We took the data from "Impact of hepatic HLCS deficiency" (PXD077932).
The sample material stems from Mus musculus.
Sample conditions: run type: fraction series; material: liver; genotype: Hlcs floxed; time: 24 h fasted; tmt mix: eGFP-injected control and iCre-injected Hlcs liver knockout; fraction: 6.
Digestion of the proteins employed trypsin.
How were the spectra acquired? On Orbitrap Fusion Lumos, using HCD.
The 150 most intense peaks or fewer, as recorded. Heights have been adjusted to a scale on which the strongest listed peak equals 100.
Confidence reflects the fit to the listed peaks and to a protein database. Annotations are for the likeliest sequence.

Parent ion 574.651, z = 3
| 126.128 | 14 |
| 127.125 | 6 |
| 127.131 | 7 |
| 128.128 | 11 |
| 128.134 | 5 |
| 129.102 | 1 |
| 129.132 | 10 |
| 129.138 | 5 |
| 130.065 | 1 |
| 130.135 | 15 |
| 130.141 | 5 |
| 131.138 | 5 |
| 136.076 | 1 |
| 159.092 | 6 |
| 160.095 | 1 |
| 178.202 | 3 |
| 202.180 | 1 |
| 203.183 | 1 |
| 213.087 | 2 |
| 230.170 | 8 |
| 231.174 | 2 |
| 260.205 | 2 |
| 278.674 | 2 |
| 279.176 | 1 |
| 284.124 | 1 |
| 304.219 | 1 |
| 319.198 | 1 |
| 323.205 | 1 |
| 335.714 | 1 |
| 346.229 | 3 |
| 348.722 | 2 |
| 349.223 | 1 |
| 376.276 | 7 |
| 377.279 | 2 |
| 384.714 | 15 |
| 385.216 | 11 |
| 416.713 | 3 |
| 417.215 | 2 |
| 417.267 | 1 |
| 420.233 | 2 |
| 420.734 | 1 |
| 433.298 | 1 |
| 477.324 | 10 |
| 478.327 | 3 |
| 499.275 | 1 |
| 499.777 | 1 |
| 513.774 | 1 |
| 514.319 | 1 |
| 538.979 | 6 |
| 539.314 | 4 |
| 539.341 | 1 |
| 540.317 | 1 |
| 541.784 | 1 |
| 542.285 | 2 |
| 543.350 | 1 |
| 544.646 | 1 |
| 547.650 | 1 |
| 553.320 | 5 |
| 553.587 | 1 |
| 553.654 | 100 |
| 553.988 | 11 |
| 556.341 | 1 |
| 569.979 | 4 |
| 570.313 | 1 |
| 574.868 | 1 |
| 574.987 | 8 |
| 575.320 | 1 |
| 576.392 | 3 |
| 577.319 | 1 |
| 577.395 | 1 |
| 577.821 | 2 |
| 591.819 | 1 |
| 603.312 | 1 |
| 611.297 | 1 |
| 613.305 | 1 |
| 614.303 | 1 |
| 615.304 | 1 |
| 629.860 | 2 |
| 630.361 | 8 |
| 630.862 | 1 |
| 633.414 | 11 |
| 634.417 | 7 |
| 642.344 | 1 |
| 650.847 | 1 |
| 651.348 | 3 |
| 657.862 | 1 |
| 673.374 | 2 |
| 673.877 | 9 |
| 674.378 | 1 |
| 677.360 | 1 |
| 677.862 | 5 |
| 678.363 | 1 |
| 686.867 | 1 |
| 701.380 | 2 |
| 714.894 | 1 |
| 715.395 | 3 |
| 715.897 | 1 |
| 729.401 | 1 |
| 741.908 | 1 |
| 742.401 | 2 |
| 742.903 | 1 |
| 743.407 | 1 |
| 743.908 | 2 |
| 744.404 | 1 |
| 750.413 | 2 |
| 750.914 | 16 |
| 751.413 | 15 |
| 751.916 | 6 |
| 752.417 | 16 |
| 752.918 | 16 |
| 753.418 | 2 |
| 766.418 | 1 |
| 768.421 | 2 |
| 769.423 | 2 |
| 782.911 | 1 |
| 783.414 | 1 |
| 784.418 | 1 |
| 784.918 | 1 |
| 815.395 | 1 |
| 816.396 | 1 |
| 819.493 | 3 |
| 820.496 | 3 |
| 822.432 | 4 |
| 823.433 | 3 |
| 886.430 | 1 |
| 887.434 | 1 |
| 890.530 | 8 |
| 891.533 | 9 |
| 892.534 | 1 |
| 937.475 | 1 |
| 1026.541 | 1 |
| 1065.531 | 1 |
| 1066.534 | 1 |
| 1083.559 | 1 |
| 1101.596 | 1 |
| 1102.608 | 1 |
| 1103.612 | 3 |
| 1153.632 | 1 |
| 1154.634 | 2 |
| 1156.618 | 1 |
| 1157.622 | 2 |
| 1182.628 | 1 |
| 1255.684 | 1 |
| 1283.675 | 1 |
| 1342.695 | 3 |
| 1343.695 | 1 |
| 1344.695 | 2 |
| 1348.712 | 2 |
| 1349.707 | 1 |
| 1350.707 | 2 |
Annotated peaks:
| m/z | ion |
|---|---|
| 376.276 | y1 +K(tmt) |
| 477.324 | y2 +T |
| 576.392 | y3 +V |
| 633.414 | y4 +G |
| 819.493 | y5 +W |
| 890.530 | y6 +A |
| 1102.608 | y8 +PD |
| 629.860 | y9++ +R |
| 673.374 | y10++ +S |
| 416.713 | b5++ |
| 556.341 | b3-CH4SO |
| 603.312 | b3-NH3 |
| 768.421 | b5-CH4SO |
| 815.395 | b5-NH3 |
| 886.430 | b6-NH3 |
| 553.320 | precursor-CH4SO+++ |
| 159.092 | W immonium |
| 230.170 | tag ion |
| 126.128 | reporter |
| 127.125 | reporter |
| 127.131 | reporter |
| 128.128 | reporter |
| 128.134 | reporter |
| 129.132 | reporter |
| 129.138 | reporter |
| 130.135 | reporter |
| 130.141 | reporter |
| 131.138 | reporter |
| 160.095 | W immonium isotope |
| 231.174 | tag ion isotope |
| 377.279 | y1 isotope |
| 417.215 | b5++ isotope |
| 478.327 | y2 isotope |
| 577.395 | y3 isotope |
| 634.417 | y4 isotope |
| 769.423 | b5-CH4SO isotope |
| 887.434 | b6-NH3 isotope |
| 891.533 | y6 isotope |
| 892.534 | y6 2nd isotope |
Assignment: (tmt)-M(ox)SRPDAWGVTK(tmt) (prob. 99%)
Mods: a TMT 6/10/11-plex tag on the N-terminus, oxidation on M1 and a TMT 6/10/11-plex tag on K11
Monoisotopic mass: 1720.9336 Da
Matched intensity: 33%
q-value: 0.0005
Protein: Betaine--homocysteine S-methyltransferase 1 (Bhmt, O35490)
Observed mass: 1720.931 Da
Cleavage: one end was not made by the enzyme
Stretches of unproven order: P4-D5